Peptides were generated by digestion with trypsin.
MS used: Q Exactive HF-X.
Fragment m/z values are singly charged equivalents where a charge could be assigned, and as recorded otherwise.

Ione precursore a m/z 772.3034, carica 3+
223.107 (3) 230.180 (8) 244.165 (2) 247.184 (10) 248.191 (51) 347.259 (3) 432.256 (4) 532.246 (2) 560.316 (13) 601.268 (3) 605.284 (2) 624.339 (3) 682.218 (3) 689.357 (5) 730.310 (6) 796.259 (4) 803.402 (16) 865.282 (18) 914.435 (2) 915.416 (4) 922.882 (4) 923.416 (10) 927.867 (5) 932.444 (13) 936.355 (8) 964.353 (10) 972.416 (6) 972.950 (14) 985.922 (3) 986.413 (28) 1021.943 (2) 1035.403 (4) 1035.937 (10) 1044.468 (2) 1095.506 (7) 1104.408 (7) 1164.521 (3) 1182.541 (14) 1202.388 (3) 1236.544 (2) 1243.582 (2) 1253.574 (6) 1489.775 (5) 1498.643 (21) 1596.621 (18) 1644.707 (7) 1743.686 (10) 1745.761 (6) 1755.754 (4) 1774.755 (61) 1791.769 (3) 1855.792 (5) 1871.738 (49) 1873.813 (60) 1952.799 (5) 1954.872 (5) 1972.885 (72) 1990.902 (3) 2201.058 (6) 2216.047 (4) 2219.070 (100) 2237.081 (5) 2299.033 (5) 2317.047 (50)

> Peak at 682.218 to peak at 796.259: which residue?
It works out to 114.041, which fits asparagine (N) (residue mass 114.043).

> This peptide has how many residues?
It has 21 residues.

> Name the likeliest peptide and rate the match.
* RDS(+79.97)DGANS(+79.97)VASYENEGASGIR, probability 0.99

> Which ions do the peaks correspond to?
b8-H3PO4 865.282; y8 803.402; y11 1182.541; y9 932.444; y6 560.316; b9-H3PO4 964.353; y10 1095.506; y12 1253.574; y7 689.357; y9-NH3 915.416; y4 432.256; b7 796.259; b11-H2O 1202.388; y11-H2O 1164.521; b6 682.218; y9-H2O 914.435; y12-NH3 1236.544